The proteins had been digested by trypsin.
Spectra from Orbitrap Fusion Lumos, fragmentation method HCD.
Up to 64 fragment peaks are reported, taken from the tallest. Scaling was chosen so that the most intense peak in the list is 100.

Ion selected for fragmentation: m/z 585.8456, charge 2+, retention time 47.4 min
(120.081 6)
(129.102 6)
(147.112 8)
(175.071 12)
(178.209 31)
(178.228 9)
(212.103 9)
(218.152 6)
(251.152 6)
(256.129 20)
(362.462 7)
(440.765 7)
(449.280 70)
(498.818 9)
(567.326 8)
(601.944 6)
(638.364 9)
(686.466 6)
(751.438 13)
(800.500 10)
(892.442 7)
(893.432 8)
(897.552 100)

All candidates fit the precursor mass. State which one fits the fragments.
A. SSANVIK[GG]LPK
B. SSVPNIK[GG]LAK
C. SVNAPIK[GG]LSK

Answer B: SSVPNIK[GG]LAK. Matched ions (b and y): 3 for A, 8 for B and 1 for C.

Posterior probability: 99%
Fragment matches: 147.112 is y_1 +K | 218.152 is y_2 +A | 686.466 is y_5 +IK[GG]L | 800.500 is y_6 +N | 897.552 is y_7 +P | 449.280 is y_7^2 | 498.818 is y_8^2 +V | 175.071 is b_2 +SS | 129.102 is y_1-H2O | 440.765 is y_7-NH3^2 | 256.129 is b_3-H2O | 212.103 is int PN | 567.326 is int PNIK[GG]